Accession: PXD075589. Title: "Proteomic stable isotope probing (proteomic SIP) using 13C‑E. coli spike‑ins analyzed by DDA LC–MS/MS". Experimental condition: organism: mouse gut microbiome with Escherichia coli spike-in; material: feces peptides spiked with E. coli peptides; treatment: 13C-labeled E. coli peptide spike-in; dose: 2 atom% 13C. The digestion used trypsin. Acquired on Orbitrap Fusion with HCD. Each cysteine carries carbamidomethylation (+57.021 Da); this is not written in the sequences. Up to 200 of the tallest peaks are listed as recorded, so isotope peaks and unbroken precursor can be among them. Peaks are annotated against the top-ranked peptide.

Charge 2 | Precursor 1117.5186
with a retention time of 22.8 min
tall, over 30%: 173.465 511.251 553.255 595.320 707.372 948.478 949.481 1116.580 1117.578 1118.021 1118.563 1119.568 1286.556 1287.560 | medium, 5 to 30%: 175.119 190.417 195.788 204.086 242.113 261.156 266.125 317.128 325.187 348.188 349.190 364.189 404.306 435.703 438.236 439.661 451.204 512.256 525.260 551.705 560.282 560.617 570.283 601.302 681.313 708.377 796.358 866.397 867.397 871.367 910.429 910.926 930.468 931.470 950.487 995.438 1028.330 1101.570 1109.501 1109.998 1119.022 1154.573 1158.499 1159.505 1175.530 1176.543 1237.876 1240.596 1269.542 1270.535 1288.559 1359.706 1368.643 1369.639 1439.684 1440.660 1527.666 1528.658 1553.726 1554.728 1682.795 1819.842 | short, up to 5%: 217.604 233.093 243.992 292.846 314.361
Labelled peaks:
y_2 +NK 261.156
y_3 +S 348.188
y_4 +Y 511.251
y_6 +PV 707.372
y_9 +PGS 948.478
y_12 +EYQ 1368.643
y_13 +A 1439.684
y_14 +N 1553.726
b_3 +GVC 317.128
b_5 +VH 553.255
b_6 +Q 681.313
b_8 +NA 866.397
b_9 +E 995.438
b_10 +Y 1158.499
b_11 +Q 1286.556
b_14 +PGS 1527.666
y_9-H2O 930.468
b_11-NH3 1269.542
a_5 525.260
internal PGS 242.113
internal HQ 266.125
internal PGSPV 438.236
internal HQNA 451.204
internal PGSPVY 601.302
y_3 iso1 349.190
y_4 iso1 512.256
y_6 iso1 708.377
b_8 iso1 867.397
y_9-H2O iso1 931.470
y_9 iso1 949.481
y_9 iso2 950.487
b_10 iso1 1159.505
b_11-NH3 iso1 1270.535
b_11 iso1 1287.560
b_11 iso2 1288.559
y_12 iso1 1369.639
b_14 iso1 1528.658
y_14 iso1 1554.728
Best candidate: GVCVHQNAEYQPGSPVYSNK
Match confidence: 99%
PTMs: only the fixed ones | Elemental formula: C96H144N28O32S | Monoisotopic mass: 2233.0222 Da | Precursor error: +0.2 ppm | Measured neutral mass: 2233.023 Da | Stretches of unproven order: G1-C3, V4-H5, P12-S14, P15-V16, N19-K20